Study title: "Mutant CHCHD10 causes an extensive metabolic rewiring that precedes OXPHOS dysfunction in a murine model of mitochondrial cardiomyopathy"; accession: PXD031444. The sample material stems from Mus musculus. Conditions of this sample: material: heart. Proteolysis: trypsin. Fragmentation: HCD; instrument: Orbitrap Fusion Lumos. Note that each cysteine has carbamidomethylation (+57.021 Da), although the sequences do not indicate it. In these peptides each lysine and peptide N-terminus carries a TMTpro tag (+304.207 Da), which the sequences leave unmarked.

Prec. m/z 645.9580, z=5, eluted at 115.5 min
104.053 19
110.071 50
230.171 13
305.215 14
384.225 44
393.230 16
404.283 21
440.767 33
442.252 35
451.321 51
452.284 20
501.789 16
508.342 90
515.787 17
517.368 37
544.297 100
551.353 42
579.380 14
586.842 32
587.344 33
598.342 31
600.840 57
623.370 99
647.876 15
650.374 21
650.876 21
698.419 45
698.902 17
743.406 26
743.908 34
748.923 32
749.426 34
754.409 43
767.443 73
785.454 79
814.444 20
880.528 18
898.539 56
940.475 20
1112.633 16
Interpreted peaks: none made
First choice: none found